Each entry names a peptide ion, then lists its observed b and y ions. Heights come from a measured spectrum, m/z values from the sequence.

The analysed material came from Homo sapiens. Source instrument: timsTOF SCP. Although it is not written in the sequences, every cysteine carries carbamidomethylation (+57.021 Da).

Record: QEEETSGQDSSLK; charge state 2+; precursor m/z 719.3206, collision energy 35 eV
434.261 / 500 y(4); 516.194 / 314 b(4); 549.288 / 512 y(5); 617.241 / 216 b(5)
677.346 / 401 y(6); 734.368 / 542 y(7); 821.400 / 999 y(8); 922.448 / 469 y(9)
1004.380 / 752 b(9); 1051.490 / 512 y(10); 1178.444 / 327 b(11)

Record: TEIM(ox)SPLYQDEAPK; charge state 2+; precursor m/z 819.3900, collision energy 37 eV
231.098 / 749 b(2); 315.203 / 484 y(3); 344.182 / 952 b(3); 444.245 / 351 y(4)
491.217 / 976 b(4); 559.272 / 999 y(5); 578.249 / 539 b(5); 687.331 / 593 y(6)
788.386 / 734 b(7); 850.394 / 882 y(7); 963.478 / 624 y(8); 1060.531 / 476 y(9)
1147.563 / 211 y(10); 1294.598 / 359 y(11)

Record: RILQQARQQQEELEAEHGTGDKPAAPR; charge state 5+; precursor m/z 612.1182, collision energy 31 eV
256.153 / 558 y(5)++; 320.200 / 449 y(6)++; 343.209 / 217 y(3); 414.246 / 214 y(4)
456.749 / 384 y(9)++; 485.259 / 648 y(10)++; 511.299 / 999 y(5); 553.789 / 528 y(11)++
561.828 / 442 b(9)++; 618.310 / 268 y(12)++; 625.857 / 376 b(10)++; 639.394 / 134 y(6)
653.829 / 402 y(13)++; 690.379 / 387 b(11)++; 718.350 / 630 y(14)++; 754.900 / 463 b(12)++
774.892 / 333 y(15)++; 811.442 / 235 y(8); 839.413 / 326 y(16)++; 911.482 / 510 b(15)++
969.511 / 33 y(10); 976.003 / 224 b(16)++

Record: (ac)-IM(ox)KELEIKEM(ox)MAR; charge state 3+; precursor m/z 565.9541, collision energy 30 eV
391.188 / 999 y(6)++; 458.246 / 769 b(7)++; 522.294 / 234 b(8)++; 524.232 / 495 y(4)
560.275 / 77 b(4); 586.815 / 471 b(9)++; 653.275 / 451 y(5); 660.333 / 516 b(10)++
781.370 / 705 y(6); 802.401 / 214 b(6); 915.486 / 427 b(7)

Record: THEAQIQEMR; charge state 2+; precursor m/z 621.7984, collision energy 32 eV
239.114 / 520 b(2); 306.159 / 283 y(2); 368.156 / 247 b(3); 435.202 / 106 y(3)
439.194 / 801 b(4); 563.261 / 592 y(4); 567.252 / 360 b(5); 676.345 / 335 y(5)
680.336 / 430 b(6); 804.403 / 476 y(6); 808.395 / 178 b(7); 875.440 / 765 y(7)
937.437 / 136 b(8); 1004.483 / 999 y(8)

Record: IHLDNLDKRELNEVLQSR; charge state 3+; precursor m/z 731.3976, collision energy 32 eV
553.309 / 285 b(9)++; 593.304 / 343 b(5); 731.394 / 999 b(12)++; 731.405 / 604 y(6)
966.021 / 270 b(16)++; 1040.051 / 362 y(17)++; 1105.611 / 156 b(9)

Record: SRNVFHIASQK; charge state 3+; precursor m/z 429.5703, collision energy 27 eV
342.195 / 737 y(6)++; 358.183 / 648 b(3); 362.203 / 232 y(3); 371.193 / 777 b(6)++
427.735 / 668 b(7)++; 433.241 / 539 y(4); 457.252 / 544 b(4); 463.254 / 450 b(8)++
522.285 / 544 y(9)++; 546.325 / 153 y(5); 604.320 / 999 b(5); 683.383 / 445 y(6)
741.379 / 381 b(6)